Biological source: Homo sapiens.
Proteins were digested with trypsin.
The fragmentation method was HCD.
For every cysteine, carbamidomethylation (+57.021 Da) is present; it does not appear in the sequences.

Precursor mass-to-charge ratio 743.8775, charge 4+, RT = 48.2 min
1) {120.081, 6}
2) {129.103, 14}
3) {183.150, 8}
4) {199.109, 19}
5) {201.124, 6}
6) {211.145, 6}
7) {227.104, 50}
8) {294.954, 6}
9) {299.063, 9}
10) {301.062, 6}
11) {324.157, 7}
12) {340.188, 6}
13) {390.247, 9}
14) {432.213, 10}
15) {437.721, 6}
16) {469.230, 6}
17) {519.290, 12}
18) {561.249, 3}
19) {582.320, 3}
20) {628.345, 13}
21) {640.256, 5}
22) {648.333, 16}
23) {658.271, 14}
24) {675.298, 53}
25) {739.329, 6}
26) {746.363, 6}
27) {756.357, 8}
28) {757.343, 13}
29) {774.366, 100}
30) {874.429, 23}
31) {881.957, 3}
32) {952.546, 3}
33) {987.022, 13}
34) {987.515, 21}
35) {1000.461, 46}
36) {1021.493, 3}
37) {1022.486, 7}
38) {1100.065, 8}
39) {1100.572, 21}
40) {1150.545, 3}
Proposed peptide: KSTDENVPEPLEEIKLEFPEEESRK
Match confidence: near certain, 99%
Mods: none
Monoisotopic mass: 2971.4662 Da
Protein match: Sterile alpha motif domain-containing protein 15 (SAMD15, Q9P1V8)
Protein positions: 319-343
Stretches of unproven order: K1-D4, P8-E9, P10-L11, E12-L16, P19-E20, S23-K25
Ions assigned: y(3) 390.247, y(4) 519.290, y(5) 648.333, y(7) 874.429, y(7)²⁺ 437.721, y(8) 1021.493, y(9) 1150.545, y(14)²⁺ 881.957, y(16)²⁺ 987.022, y(18)²⁺ 1100.065, b(4) 432.213, b(5) 561.249, b(6) 675.298, b(7) 774.366, b(9) 1000.461, y(1)-H2O 129.103, b(2)-NH3 199.109, b(6)-NH3 658.271, b(7)-H2O 756.357, b(7)-NH3 757.343, internal PL-CO 183.150, internal PL 211.145, internal PE 227.104, internal PEP 324.157, internal EPL 340.188, internal EPLE 469.230, imm F 120.081, y(16)²⁺ M+1 987.515